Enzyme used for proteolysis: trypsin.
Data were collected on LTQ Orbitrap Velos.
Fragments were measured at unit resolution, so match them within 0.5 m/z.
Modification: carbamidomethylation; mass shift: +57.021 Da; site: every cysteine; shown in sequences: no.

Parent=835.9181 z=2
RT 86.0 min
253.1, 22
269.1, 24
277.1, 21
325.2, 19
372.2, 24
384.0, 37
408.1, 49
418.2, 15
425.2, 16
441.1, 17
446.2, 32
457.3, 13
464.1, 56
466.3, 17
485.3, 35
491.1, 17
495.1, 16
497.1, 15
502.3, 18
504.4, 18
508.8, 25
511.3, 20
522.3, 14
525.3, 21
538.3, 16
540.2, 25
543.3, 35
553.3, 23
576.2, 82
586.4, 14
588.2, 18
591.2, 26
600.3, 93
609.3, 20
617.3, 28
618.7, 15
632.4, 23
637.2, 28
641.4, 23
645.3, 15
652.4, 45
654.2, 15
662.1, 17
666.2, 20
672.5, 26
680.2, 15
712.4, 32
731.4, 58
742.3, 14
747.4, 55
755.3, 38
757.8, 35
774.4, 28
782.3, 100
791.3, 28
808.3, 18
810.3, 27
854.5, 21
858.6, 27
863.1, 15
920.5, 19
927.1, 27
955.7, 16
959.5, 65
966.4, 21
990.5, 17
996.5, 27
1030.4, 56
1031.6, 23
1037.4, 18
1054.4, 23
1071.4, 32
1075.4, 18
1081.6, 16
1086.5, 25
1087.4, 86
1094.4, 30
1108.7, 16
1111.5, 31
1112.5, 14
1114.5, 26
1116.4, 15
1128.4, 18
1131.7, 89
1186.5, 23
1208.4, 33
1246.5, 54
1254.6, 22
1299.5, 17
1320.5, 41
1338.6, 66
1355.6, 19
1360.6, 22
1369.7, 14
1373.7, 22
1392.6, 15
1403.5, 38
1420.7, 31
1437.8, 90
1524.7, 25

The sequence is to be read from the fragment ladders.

Precursor: m/z 835.9181; charge: 2+; neutral mass: 1669.822 Da.

Stepping through the y ions from the C-terminus, beginning from water plus a proton (19.018):
y(n) 446.2: +427.2 = a gap, left open
y(n) 543.3: +97.1 = P
y(n) 600.3: +57.0 = G
y(n) 731.4: +131.1 = M
y(n) 959.5: +228.1 = perhaps D + L/I, or E + V, or M + P, or N + N (order unknown)
y(n) 1030.4: +70.9 = A
y(n) 1131.7: +101.3 = T
y(n) 1246.5: +114.8 = D
y(n) 1360.6: +114.1 = N
Subtracting the last y ion from MH+: 310.2 = perhaps F + Y, or M(+15.99) + Y (order unknown)

b ions: N-terminus first, starting mass one proton (1.007):
b(n) 425.2: +424.2 = a gap, left open
b(n) 540.2: +115.0 = D
b(n) 641.4: +101.2 = T
b(n) 712.4: +71.0 = A
b(n) 1071.4: +359.0 = a gap, left open
b(n) 1128.4: +57.0 = G
b(n) 1338.6: +210.2 = perhaps L/I + P (order unknown)
b(n) 1437.8: +99.2 = V
b(n) 1524.7: +86.9 = S
Between the last b ion and the whole peptide (MH+ - H2O): 128.1 = K/Q

From b 1338.6, y 446.2 and the neutral mass: 113.0 = L/I

These singly charged ions give only part of the sequence: [310.2]NDTA[228.1]MGPLVS(K/Q). L = Leu or Ile.

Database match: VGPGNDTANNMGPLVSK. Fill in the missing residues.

VGPG weighs 310.164, for the gap of 310.2.
NN weighs 228.086, for the gap of 228.1.
Total: 1669.809 Da calculated, 1669.822 Da from the precursor.

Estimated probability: 99%
Peak labels: 446.2: y4, 543.3: y5, 600.3: y6, 731.4: y7, 959.5: y9, 1030.4: y10, 1131.7: y11, 1246.5: y12, 1360.6: y13, 757.8: y15 2+, 425.2: b5, 540.2: b6, 641.4: b7, 712.4: b8, 1071.4: b11, 1128.4: b12, 1338.6: b14, 1437.8: b15, 1524.7: b16, 525.3: y5-H2O, 1114.5: y11-NH3, 408.1: b5-NH3, 808.3: b9-H2O, 1054.4: b11-NH3, 1111.5: b12-NH3, 1420.7: b15-NH3, 1031.6: y10 13C, 1112.5: b12-NH3 13C